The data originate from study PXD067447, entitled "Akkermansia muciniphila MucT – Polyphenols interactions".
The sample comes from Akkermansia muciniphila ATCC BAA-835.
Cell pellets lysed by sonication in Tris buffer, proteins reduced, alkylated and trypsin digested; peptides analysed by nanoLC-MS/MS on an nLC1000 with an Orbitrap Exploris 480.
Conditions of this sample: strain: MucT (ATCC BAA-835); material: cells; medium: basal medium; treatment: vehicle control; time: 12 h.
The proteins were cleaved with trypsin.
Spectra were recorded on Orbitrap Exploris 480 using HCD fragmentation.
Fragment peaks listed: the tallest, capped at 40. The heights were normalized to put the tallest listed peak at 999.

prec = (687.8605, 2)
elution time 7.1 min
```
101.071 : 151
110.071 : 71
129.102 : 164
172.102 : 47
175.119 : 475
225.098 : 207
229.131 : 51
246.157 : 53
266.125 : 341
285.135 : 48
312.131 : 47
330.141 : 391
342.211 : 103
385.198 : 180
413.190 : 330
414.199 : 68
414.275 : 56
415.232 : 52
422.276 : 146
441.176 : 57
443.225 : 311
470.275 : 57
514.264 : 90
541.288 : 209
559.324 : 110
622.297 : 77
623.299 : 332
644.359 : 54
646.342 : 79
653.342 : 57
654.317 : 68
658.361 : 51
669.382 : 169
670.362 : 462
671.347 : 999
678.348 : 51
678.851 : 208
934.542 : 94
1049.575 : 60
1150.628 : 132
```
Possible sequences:
1) SHTDGPPKHLSAK: 90%
PTMs: none
Chemical formula: C59H95N19O19
Theoretical neutral mass: 1373.7052 Da
Mass error: +0.9 ppm
Matched intensity: 16%
Backbone bonds with an ion: 4 of 12
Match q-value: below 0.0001
Protein: DUF4332 domain-containing protein (Amuc_0292, B2UMS8)
Residues: 110-122
Taxon: Akkermansia muciniphila
Stretches of unproven order: S1-H2, G5-P7, K8-K13
Labelled peaks: 110.071 [Imm-H]; 129.102 [y1-H2O]; 225.098 [b2]; 342.211 [y6^2+]; 441.176 [b4]; 678.851 [precursor-H2O^2+]; 934.542 [y9]; 1049.575 [y10]; 1150.628 [y11]